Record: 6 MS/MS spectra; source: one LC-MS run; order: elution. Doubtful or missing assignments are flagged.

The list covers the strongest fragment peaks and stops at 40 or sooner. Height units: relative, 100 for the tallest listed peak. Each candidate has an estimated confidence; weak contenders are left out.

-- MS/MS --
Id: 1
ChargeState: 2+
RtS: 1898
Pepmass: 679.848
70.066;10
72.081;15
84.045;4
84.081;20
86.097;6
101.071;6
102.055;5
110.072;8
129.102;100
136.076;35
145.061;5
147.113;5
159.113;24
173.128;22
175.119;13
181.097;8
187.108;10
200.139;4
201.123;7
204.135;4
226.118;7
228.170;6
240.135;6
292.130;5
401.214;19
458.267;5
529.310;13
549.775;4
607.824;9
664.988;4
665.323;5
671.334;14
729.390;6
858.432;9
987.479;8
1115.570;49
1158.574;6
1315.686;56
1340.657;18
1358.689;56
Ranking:
1) [+43.0058]-TVKEEAEKPER [moderate, 80%]
Precursor neutral mass: 1357.681 Da
Annotation:
- 70.07: immonium P
- 72.08: immonium V
- 84.05: immonium E-H2O
- 84.08: immonium K-NH3
- 102.06: immonium E
- 145.06: b1
- 175.12: y1
- 226.12: b2-H2O
- 401.21: y3
- 529.31: y4
- 549.78: y9-NH3++
- 607.82: y10++
- 671.33: precursor-NH3++
- 729.39: y6
- 858.43: y7
- 987.48: y8
- 1115.57: y9
- 1358.69: precursor

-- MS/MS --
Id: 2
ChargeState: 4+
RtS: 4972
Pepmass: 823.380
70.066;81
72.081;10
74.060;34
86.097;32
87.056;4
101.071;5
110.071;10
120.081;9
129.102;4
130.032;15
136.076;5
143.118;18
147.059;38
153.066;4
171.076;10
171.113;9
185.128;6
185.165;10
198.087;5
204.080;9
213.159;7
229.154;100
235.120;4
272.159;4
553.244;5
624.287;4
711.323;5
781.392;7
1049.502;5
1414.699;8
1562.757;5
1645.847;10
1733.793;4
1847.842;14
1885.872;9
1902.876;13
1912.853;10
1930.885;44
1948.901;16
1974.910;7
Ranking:
1) GLTEGLHGFHVHEFGDNTAGC[+71.0371]TSAGPHFNPL [high, 90%]
PTMs: propionamide on C21
Precursor neutral mass: 3289.491 Da
Annotation:
- 70.07: immonium P
- 72.08: immonium V
- 74.06: immonium T
- 86.10: immonium L/I
- 87.06: immonium N
- 110.07: immonium H
- 120.08: immonium F
- 143.12: a2
- 171.11: b2
- 229.15: y2
- 235.12: PH internal
- 272.16: b3
- 781.39: y7
- 1049.50: b10
- 1414.70: b13
- 1733.79: b16
- 1847.84: b17
- 1930.89: b18-H2O
- 1948.90: b18

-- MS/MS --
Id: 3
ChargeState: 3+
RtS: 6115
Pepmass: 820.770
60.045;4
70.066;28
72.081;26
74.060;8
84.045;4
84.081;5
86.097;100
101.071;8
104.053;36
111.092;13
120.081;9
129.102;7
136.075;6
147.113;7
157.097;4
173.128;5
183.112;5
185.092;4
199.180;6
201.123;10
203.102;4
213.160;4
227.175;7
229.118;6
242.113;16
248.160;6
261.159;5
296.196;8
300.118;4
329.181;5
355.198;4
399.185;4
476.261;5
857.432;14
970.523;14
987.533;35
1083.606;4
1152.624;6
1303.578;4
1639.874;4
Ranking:
1) LN[+0.9840]SNTQVVLLSATMPSDVLEVTK [high, 85%]
PTMs: deamidation on N2
Precursor neutral mass: 2459.288 Da
Annotation:
- 60.05: immonium S
- 70.07: immonium P
- 72.08: immonium V
- 74.06: y1++
- 84.05: immonium E-H2O
- 84.08: immonium K-NH3
- 86.10: immonium L/I
- 101.07: immonium Q
- 104.05: immonium M
- 129.10: y1-H2O
- 147.11: y1
- 157.10: PS-CO internal
- 185.09: PS internal
- 199.18: LL-CO internal
- 201.12: a2
- 213.16: VL internal
- 227.18: LL internal
- 229.12: b2
- 248.16: y2
- 300.12: PSD internal
- 329.18: TQV internal
- 399.19: PSDV internal
- 857.43: b8
- 970.52: b9
- 987.53: y9
- 1083.61: b10
- 1152.62: b11-H2O

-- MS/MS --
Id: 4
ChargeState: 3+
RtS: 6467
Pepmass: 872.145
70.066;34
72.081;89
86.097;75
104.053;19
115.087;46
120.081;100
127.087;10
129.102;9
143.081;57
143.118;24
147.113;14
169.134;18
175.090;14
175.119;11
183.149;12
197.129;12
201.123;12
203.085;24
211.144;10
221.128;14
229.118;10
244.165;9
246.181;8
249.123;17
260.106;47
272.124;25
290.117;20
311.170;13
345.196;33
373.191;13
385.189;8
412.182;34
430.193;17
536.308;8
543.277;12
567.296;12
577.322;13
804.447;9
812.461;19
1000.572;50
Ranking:
1) [+43.0058]-VETGILRPGMVVTFAPVNITTEVK [low, 40%]
Precursor neutral mass: 2613.413 Da
Annotation:
- 70.07: immonium P
- 72.08: immonium V
- 86.10: immonium L/I
- 104.05: immonium M
- 115.09: a1
- 120.08: immonium F
- 129.10: y1-H2O
- 143.08: b1
- 147.11: y1
- 169.13: PV-CO internal
- 197.13: PV internal
- 201.12: VT internal
- 221.13: TF-CO internal
- 229.12: EV internal
- 246.18: y2
- 249.12: TF internal
- 272.12: b2
- 311.17: PVN internal
- 385.19: PGMV internal
- 412.18: b4-H2O
- 430.19: b4
- 536.31: y10++
- 543.28: b5
- 577.32: y5
- 804.45: y7
- 812.46: b7
- 1000.57: y9

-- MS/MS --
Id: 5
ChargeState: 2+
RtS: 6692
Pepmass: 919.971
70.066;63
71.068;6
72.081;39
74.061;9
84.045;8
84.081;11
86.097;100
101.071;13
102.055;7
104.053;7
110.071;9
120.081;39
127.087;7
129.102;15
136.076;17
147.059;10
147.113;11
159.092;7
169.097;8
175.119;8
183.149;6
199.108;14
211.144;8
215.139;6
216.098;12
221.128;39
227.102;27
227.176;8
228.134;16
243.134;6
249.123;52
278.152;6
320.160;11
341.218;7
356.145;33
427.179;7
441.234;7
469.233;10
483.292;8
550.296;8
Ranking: unassigned
Precursor neutral mass: 1837.927 Da

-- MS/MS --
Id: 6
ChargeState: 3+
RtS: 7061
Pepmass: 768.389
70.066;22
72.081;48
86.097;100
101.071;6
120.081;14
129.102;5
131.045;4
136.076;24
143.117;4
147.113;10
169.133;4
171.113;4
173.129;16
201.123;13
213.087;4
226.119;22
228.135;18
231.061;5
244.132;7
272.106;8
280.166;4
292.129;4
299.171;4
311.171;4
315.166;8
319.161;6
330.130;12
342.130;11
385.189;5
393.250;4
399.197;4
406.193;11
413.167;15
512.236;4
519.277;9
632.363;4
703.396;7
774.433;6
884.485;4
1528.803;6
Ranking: no peptide assigned
Precursor neutral mass: 2302.145 Da

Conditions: This sample is of Homo sapiens origin. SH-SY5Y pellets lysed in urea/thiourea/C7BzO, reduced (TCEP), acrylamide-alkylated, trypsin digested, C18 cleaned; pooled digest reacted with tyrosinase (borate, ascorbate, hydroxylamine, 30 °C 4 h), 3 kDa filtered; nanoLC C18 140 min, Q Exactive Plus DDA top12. Sample conditions: strain: SH-SY5Y; material: cell lysate tryptic digest (pooled, untreated cells); treatment: none (unconverted control digest); dose: none. Digestion of the proteins employed trypsin.